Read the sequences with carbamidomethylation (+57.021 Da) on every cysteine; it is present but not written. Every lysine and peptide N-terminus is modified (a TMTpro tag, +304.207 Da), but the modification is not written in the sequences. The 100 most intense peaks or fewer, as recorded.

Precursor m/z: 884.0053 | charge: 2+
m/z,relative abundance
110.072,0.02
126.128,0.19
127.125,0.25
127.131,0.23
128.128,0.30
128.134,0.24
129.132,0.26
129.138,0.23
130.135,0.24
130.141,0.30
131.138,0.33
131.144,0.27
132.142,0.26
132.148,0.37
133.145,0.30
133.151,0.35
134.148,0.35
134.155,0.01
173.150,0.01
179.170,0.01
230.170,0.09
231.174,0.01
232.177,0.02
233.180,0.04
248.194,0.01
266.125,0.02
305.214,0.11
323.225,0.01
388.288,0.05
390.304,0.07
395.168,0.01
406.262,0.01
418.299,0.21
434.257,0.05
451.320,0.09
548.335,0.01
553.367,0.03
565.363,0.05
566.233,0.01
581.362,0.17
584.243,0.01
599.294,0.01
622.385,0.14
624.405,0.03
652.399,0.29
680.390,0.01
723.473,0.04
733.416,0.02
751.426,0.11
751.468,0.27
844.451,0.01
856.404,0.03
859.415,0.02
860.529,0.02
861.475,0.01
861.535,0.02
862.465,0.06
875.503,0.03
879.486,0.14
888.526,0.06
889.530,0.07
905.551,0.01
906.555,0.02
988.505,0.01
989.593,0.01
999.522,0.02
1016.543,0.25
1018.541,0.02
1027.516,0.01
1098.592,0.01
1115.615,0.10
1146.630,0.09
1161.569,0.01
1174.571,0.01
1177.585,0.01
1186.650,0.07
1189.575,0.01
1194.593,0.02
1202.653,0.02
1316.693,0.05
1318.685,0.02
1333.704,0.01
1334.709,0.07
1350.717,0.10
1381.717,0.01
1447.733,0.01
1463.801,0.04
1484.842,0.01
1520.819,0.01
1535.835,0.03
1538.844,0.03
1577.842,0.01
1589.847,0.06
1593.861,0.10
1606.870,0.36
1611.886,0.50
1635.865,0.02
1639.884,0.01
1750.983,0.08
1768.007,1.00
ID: LYAVHQEGNK
Conf.: secure
Calculated mass: 1765.9972 Da
Precursor error: -0.7 ppm
Backbone bonds with an ion: 9 of 9
Protein: T-complex protein 1 subunit theta (CCT8, A0A9F2WJ92)
Species: Python bivittatus
Observed mass: 1765.996 Da
Residues whose order the peaks leave open: none
Fragment annotation: 132.148 reporter ion; 134.148 reporter ion; 133.151 reporter ion; 131.138 reporter ion; 128.128 reporter ion; 130.141 reporter ion; 133.145 reporter ion; 652.399 b3; 751.468 b4; 131.144 reporter ion; 132.142 reporter ion; 129.132 reporter ion; 1016.543 y6; 127.125 reporter ion; 130.135 reporter ion; 128.134 reporter ion; 127.131 reporter ion; 129.138 reporter ion; 418.299 b1; 126.128 reporter ion; 581.362 b2; 879.486 y5; 622.385 y3; 751.426 y4; 305.214 tag ion; 1115.615 y7; 451.320 y1; 1186.650 y8; 390.304 a1; 862.465 y5-17; 888.526 b5; 1316.693 b9; 565.363 y2; 723.473 a4; 624.405 a3; 553.367 a2; 110.072 immonium H; 733.416 y4-18; 861.535 a5 iso1; 999.522 y6-17; 860.529 a5; 266.125 internal HQ; 1202.653 b8; 861.475 y5-18; 548.335 y2-17; 1098.592 y7-17; 134.155 reporter ion; 395.168 internal HQE

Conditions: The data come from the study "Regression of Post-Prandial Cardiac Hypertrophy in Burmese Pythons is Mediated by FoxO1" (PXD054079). Species sampled: Python bivittatus. Sample conditions: material: heart ventricle tissue; mixed: pooled feeding timepoints (TMT multiplex). Proteins were digested with trypsin. Instrument for these spectra: Q Exactive HF-X. Multiply charged fragments may be listed at their singly charged m/z, since the data were charge-deconvoluted.